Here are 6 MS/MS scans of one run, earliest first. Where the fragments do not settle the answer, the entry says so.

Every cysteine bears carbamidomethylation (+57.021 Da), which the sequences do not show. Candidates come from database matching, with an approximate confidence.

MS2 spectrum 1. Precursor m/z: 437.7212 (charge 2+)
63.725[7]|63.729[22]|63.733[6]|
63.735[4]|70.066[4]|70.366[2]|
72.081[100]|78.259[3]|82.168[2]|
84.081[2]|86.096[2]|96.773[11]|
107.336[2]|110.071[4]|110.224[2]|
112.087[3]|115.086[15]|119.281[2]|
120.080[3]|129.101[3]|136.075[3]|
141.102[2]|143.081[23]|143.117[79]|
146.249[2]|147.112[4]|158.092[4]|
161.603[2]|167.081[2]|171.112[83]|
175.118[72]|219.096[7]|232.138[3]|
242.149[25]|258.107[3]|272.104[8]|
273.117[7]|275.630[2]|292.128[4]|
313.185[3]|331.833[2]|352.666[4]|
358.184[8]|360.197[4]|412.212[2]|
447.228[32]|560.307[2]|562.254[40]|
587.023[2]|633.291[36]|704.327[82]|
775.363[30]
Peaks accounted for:
  175.118 y1+
  232.138 y2+
  360.197 y3+
  447.228 y4+
  562.254 y5+
  633.291 y6+
  704.327 y7+
  352.666 y7++
  775.363 y8+
  171.112 b2+
  242.149 b3+
  313.185 b4+
  158.092 y1-NH3+
  273.117 y5-NH3++
  143.117 a2+
  115.086 int(AA-CO)
  143.081 int(AA)
  258.107 int(AAD)
  72.081 Imm-V
  112.087 Imm-R-NH3
Sequences that fit: {"VAAADSQGR": "very strong"}
Precursor error: -3.0 ppm
Order not fixed by the main ion series: none

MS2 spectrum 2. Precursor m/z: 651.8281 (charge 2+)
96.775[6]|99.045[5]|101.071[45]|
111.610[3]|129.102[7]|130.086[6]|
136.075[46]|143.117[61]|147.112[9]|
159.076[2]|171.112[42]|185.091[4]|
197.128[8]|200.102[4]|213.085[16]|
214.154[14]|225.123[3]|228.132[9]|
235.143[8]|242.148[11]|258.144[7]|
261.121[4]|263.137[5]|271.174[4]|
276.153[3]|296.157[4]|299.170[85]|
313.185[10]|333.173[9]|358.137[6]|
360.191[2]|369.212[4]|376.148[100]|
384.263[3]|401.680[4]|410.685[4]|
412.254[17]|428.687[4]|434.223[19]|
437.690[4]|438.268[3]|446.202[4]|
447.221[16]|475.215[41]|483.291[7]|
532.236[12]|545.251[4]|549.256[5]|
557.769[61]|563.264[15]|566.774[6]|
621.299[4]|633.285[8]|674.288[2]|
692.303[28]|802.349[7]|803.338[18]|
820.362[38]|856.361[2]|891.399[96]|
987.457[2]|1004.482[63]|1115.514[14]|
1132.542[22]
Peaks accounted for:
  147.112 y1+
  276.153 y2+
  333.173 y3+
  434.223 y4+
  563.264 y5+
  692.303 y6+
  820.362 y7+
  410.685 y7++
  891.399 y8+
  446.202 y8++
  1004.482 y9+
  1132.542 y10+
  566.774 y10++
  171.112 b2+
  299.170 b3+
  412.254 b4+
  483.291 b5+
  129.102 y1-H2O+
  130.086 y1-NH3+
  258.144 y2-H2O+
  545.251 y5-H2O+
  674.288 y6-H2O+
  802.349 y7-H2O+
  803.338 y7-NH3+
  401.680 y7-H2O++
  437.690 y8-NH3++
  987.457 y9-NH3+
  1115.514 y10-NH3+
  557.769 y10-H2O++
  143.117 a2+
  271.174 a3+
  159.076 int(TG)
  200.102 int(AQ)
  214.154 int(QL-CO)
  228.132 int(VQ)
  242.148 int(QL)
  313.185 int(QLA)
  101.071 Imm-Q
Sequences that fit: {"AVQLAQEETGEK": "very strong"}
Precursor error: -3.6 ppm
Order not fixed by the main ion series: A1-V2

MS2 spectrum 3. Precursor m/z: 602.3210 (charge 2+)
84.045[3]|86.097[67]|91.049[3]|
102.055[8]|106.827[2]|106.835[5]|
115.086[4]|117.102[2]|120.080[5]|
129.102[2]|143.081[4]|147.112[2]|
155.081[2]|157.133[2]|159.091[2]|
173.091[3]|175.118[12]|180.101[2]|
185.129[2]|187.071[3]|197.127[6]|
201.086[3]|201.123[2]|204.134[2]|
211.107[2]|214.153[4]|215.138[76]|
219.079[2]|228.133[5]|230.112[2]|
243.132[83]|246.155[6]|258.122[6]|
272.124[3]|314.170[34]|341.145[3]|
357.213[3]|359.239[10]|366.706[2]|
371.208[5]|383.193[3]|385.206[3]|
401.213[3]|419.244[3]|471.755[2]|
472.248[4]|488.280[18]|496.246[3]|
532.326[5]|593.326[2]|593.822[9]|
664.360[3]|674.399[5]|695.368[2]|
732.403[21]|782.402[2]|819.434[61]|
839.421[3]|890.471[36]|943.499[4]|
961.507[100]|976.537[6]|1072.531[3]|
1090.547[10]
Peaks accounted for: no assignments
Sequences that fit: no confident match

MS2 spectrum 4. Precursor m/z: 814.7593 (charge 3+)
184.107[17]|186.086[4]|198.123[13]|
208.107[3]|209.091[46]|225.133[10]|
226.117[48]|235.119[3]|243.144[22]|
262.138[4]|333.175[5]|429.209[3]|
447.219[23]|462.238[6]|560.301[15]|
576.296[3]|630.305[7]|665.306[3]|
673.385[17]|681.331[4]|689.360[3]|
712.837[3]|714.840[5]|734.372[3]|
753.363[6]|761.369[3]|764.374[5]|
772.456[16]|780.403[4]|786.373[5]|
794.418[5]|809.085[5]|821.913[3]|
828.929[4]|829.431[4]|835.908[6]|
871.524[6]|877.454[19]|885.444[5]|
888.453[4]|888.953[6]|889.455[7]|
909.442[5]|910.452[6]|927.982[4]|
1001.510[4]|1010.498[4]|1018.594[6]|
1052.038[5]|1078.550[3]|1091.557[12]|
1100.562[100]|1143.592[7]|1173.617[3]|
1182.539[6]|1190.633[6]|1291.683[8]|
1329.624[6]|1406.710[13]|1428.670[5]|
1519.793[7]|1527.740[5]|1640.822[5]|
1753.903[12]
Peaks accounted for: no assignments
Sequences that fit: unidentified

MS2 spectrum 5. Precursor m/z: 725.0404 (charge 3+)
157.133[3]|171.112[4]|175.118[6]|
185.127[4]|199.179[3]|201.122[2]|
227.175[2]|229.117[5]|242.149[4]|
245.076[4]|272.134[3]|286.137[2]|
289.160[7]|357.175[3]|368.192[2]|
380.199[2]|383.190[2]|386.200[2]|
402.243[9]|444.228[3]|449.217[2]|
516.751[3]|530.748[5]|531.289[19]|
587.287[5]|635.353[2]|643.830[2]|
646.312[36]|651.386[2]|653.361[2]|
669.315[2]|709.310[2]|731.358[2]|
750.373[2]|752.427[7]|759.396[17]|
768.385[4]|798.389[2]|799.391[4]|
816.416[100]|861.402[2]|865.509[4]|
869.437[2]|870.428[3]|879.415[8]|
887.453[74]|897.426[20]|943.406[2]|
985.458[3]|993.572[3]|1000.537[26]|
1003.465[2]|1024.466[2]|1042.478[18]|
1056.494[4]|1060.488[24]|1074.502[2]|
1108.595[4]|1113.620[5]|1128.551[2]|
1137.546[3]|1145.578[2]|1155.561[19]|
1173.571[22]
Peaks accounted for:
  175.118 y1+
  289.160 y2+
  402.243 y3+
  531.289 y4+
  646.312 y5+
  759.396 y6+
  380.199 y6++
  816.416 y7+
  887.453 y8+
  444.228 y8++
  1000.537 y9+
  1113.620 y10+
  171.112 b2+
  386.200 b5+
  653.361 b8+
  768.385 b9+
  897.426 b10+
  1060.488 b11+
  1173.571 b12+
  272.134 y2-NH3+
  799.391 y7-NH3+
  869.437 y8-H2O+
  870.428 y8-NH3+
  368.192 b5-H2O+
  635.353 b8-H2O+
  750.373 b9-H2O+
  879.415 b10-H2O+
  1042.478 b11-H2O+
  1155.561 b12-H2O+
  1145.578 a12+
  157.133 int(IA-CO)
  185.127 int(IA)
  199.179 int(LI-CO)
  201.122 int(LD-CO)
  227.175 int(LI)
  229.117 int(LD)
  242.149 int(IAG)
  245.076 int(DE)
  286.137 int(GLD)
  357.175 int(EIN)
  383.190 int(GPLD)
  731.358 int(PLDEYL)
Sequences that fit: {"VAGGTGPLDEYLIAGLDEINR": "very strong"}
Precursor error: -3.2 ppm
Order not fixed by the main ion series: V1-A2, G3-T5, G6-L8

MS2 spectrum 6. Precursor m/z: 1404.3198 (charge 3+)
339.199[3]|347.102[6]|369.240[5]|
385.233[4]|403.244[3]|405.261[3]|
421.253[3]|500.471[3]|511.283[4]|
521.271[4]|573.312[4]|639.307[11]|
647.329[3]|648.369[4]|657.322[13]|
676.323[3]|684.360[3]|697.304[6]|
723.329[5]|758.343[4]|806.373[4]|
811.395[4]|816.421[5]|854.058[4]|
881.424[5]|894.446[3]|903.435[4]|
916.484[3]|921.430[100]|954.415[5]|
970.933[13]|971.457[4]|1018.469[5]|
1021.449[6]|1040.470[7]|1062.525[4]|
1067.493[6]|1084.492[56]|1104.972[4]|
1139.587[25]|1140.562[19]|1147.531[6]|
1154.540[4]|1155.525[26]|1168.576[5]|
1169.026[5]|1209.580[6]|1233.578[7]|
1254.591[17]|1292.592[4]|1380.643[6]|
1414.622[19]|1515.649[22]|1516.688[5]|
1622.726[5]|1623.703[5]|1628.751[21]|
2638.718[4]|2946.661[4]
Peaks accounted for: no assignments
Sequences that fit: unidentified

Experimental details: The proteins had been digested by trypsin. Instrument = Q Exactive; fragmentation = HCD.